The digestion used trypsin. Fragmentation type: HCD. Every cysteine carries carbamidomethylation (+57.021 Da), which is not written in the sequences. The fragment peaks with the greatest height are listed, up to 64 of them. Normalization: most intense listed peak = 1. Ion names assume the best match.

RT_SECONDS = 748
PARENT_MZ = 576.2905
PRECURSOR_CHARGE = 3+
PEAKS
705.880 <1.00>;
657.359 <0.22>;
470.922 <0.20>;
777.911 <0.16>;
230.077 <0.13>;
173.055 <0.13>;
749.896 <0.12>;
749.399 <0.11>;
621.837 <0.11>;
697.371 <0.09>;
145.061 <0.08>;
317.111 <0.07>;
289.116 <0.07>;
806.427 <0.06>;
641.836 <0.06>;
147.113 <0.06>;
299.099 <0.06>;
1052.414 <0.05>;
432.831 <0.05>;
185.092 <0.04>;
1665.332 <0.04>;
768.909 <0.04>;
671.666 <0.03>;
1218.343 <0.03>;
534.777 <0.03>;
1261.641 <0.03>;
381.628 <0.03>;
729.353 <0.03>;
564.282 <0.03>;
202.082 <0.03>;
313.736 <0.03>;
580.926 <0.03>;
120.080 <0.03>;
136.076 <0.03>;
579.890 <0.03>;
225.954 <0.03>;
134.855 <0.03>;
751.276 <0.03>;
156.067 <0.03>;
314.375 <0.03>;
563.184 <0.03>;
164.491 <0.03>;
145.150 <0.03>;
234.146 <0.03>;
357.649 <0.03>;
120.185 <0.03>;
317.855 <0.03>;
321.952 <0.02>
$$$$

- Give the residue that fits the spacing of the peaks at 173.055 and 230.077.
  Peak-to-peak difference 57.022; matches glycine (G), residue mass 57.021.

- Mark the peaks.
  y1 +K = 147.113 | y2 +S = 234.146 | y11^2+ = 621.837 | y12^2+ +A = 657.359 | y13^2+ +P = 705.880 | y14^2+ +S = 749.399 | y15^2+ +G = 777.911 | y16^2+ +G = 806.427 | b2 +N(+0.98)G = 173.055 | b3 +G = 230.077 | b4 +S = 317.111 | y13-NH3^2+ = 697.371 | y15-H2O^2+ = 768.909 | b4-H2O = 299.099 | a2 = 145.061 | a3 = 202.082 | a4 = 289.116 | SP internal = 185.092 | y14^2+ M+1 = 749.896

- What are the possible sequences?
  1. N(+0.98)GGSPALNNNPRRSGSK [confident]

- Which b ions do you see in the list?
  b2, b3 and b4.

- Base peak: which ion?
  The signal at m/z 705.880 corresponds to y13^2+, namely the last 13 residues (PALNNNPRRSGSK), charge 2+.